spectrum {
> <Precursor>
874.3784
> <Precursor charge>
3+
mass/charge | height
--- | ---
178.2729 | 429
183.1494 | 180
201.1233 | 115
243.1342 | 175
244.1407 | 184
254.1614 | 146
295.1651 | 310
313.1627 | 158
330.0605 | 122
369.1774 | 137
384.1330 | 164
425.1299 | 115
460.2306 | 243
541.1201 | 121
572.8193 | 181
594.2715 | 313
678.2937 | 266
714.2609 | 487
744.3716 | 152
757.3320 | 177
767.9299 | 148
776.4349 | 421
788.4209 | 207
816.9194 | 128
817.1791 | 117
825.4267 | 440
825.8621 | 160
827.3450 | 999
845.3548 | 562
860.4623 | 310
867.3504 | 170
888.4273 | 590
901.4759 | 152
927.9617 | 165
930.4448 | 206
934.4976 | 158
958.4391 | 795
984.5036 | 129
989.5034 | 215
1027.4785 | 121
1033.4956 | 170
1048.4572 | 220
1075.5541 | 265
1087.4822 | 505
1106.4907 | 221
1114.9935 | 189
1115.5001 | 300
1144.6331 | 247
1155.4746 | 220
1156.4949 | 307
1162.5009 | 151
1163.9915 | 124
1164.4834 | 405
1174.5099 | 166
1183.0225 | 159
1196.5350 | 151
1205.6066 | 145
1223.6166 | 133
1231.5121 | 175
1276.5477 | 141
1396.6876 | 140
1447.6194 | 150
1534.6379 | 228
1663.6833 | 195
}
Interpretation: RSS[+79.9663]FSSLIESGNNNC[+57.0215]PLHMDYI
Certainty: more likely than not
Could also be: RS[+79.9663]SFSSLIESGNNNC[+57.0215]PLHMDYI (less likely); RSSFS[+79.9663]SLIESGNNNC[+57.0215]PLHMDYI (less likely)
The doubt is over which residue is modified.
Measured neutral mass: 2620.113 Da
Fragment ions under the best match:
m/z 201.12: int. SL
m/z 243.13: int. IE
m/z 244.14: b2
m/z 295.17: y2
m/z 313.16: b3-H3PO4
m/z 384.13: int. HMD
m/z 460.23: b4-H3PO4
m/z 594.27: int. PLHMD
m/z 678.29: y5
m/z 714.26: b6-H2O
m/z 757.33: int. PLHMDY
m/z 827.35: b7-H2O
m/z 845.35: b7
m/z 860.46: b8-H3PO4
m/z 867.35: b15 2+
m/z 888.43: y7
m/z 930.44: a8
m/z 958.44: b8
m/z 989.50: b9-H3PO4
m/z 1048.46: y8
m/z 1087.48: b9
m/z 1114.99: b20-H3PO4 2+
m/z 1115.50: b20-H3PO4 2+ isotope
m/z 1155.47: b20-NH3 2+
m/z 1156.49: b10-H2O
m/z 1162.50: y9
m/z 1163.99: b20 2+
m/z 1174.51: b10
m/z 1196.54: b21-H3PO4 2+
m/z 1276.55: y10
m/z 1447.62: y12
m/z 1534.64: y13
m/z 1663.68: y14

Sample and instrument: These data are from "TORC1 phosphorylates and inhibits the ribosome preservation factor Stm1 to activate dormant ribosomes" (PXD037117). Species in the dataset: Saccharomyces cerevisiae and Homo sapiens. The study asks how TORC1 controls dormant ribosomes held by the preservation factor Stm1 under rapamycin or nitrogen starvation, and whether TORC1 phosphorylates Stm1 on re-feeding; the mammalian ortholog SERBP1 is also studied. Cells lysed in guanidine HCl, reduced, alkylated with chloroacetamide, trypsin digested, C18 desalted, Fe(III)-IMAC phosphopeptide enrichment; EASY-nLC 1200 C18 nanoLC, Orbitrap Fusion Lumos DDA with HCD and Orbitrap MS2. The sample: extract: phosphopeptides (Fe(III)-IMAC enrichment). Acquisition was done on Orbitrap Fusion Lumos.